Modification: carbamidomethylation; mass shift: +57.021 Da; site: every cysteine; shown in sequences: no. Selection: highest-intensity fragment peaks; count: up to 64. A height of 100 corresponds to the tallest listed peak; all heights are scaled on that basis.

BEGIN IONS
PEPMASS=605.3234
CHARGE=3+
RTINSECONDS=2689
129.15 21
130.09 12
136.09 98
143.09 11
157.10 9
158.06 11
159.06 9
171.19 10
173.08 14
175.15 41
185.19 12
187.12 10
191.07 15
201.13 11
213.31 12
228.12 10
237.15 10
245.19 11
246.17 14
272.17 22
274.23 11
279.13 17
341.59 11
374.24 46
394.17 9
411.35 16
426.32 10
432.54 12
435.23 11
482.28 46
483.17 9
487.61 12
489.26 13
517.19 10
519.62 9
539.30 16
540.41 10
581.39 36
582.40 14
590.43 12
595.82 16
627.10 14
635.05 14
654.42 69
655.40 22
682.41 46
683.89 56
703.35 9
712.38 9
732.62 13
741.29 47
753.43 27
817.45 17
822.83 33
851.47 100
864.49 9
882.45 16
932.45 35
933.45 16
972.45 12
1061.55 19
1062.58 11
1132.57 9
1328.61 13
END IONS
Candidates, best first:
  RVIGLDYDEATVAHVR | near certain, 99%
Calculated monoisotopic mass: 1812.9482 Da
Protein match: Probable S-adenosylmethionine-dependent methyltransferase MSMEG_2350/MSMEI_2290 (MSMEG_2350, A0QUV5)
Observed mass: 1812.948 Da
Assignments: [(136.09, "Imm-Y"), (654.42, "b6"), (482.28, "y4"), (682.41, "y6"), (175.15, "y1"), (581.39, "y5"), (932.45, "b8"), (753.43, "y7"), (655.40, "b6 iso1"), (129.15, "a1"), (1061.55, "b9"), (817.45, "b7"), (539.30, "b5"), (882.45, "y8"), (411.35, "y3"), (933.45, "b8 iso1"), (582.40, "y5 iso1"), (185.19, "b3 2+"), (1062.58, "b9 iso1"), (274.23, "y2"), (158.06, "y1-NH3"), (426.32, "b4"), (228.12, "a2"), (864.49, "y8-H2O"), (483.17, "y4 iso1"), (157.10, "y1-H2O"), (1132.57, "b10")]

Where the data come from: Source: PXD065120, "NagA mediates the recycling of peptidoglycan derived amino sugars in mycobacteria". The sample was taken from Mycolicibacterium smegmatis. Sample details: material: whole cells; medium: Middlebrook 7H9; time: mid-exponential phase (OD600 0.8); genotype: nagA deletion mutant. For digestion, trypsin was used. These spectra were measured on Orbitrap Fusion. Fragment tolerance: 0.5 m/z.